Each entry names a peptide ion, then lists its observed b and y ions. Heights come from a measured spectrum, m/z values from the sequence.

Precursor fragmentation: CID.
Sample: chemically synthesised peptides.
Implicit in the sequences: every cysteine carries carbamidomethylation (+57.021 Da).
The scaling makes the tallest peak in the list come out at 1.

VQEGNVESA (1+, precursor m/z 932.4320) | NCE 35
(306.130, 0.020) y3
(357.177, 0.070) b3
(519.241, 0.040) y5
(528.241, 0.180) b5
(576.262, 0.130) y6
(627.310, 0.920) b6
(705.305, 0.770) y7
(756.352, 1.000) b7
(833.364, 0.050) y8
(843.384, 0.590) b8

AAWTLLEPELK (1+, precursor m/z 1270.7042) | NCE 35
(430.208, 0.010) b4
(486.292, 1.000) y4
(543.293, 0.080) b5
(615.335, 0.140) y5
(656.377, 0.110) b6
(728.419, 0.150) y6
(785.419, 0.230) b7
(841.503, 0.110) y7
(942.551, 0.160) y8
(1011.515, 0.070) b9
(1124.599, 0.160) b10
(1128.630, 0.130) y9
(1199.667, 0.010) y10

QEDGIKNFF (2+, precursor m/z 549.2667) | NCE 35
(166.086, 0.428) y1
(258.108, 0.143) b2
(313.155, 0.428) y2
(373.135, 0.143) b3
(427.198, 0.143) y3
(466.727, 0.857) b8++
(555.293, 1.000) y4
(725.398, 0.286) y6
(840.425, 0.571) y7
(932.447, 0.286) b8